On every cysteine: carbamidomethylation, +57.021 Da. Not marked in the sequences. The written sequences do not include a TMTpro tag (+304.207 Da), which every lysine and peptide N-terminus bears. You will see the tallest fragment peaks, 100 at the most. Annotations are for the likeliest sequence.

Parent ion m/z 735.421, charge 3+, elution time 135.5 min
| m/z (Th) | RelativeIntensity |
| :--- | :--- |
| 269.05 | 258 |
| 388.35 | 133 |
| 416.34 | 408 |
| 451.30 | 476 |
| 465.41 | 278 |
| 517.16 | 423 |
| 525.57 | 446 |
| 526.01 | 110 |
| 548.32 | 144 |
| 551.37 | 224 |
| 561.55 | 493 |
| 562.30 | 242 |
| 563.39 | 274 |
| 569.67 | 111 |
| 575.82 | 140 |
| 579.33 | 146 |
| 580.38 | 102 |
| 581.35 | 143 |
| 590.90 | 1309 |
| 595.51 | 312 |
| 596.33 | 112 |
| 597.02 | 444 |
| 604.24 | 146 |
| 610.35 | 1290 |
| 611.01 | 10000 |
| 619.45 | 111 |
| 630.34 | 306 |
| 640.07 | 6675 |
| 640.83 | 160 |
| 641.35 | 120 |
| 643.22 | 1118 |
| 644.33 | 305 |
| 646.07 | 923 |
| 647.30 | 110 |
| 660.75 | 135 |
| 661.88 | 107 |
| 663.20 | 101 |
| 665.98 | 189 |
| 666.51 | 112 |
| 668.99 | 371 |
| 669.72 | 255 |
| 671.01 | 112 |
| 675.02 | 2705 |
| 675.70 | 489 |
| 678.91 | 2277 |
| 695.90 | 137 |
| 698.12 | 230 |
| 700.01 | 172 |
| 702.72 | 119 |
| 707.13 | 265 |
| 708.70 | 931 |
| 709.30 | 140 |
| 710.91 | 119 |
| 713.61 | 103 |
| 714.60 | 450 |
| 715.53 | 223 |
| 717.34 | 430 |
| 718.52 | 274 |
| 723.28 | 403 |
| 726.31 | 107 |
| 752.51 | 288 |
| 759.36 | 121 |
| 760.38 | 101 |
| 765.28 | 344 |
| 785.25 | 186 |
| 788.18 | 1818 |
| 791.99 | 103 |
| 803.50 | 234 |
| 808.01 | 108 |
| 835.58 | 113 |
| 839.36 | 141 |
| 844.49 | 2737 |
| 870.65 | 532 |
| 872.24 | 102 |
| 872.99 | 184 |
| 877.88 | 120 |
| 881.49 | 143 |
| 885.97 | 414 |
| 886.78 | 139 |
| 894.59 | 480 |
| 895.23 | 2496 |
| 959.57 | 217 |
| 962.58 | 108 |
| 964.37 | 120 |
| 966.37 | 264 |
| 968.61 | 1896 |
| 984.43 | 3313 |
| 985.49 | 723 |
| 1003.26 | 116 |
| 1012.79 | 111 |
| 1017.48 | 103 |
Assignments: 269.05: y2 | 517.16: y4 | 611.01: b5^2 | 630.34: y5 | 708.70: y9^2 | 752.51: b7^2 | 788.18: b8^2 | 844.49: b9^2 | 870.65: y12^2 | 895.23: b10^2 | 968.61: b11^2 | 984.43: y8 | 985.49: y8 isotope
Best hit: CPLLKPWALTFSY (confident)
Modified residues: only the fixed ones
Molecular formula: C94[13C]14H164N18[15N]4O24S
Monoisotopic mass: 2203.2361 Da
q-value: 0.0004
Measured neutral mass: 2203.241 Da

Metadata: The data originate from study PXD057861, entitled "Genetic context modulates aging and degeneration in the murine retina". The sample was taken from Mus musculus. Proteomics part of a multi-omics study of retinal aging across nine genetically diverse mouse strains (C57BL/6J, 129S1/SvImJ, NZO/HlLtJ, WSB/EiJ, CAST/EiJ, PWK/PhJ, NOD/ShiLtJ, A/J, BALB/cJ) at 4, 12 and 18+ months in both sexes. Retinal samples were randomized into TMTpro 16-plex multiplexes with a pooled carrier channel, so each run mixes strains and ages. Recorded for this sample: material: retina; mixed conditions: nine mouse strains at 4, 12 and 18 months, both sexes, plus pooled carrier channel. Proteins were proteolysed with trypsin. The measurements used Orbitrap Eclipse as the mass spectrometer and CID for fragmentation. Fragments were measured at unit resolution, so match them within 0.5 m/z.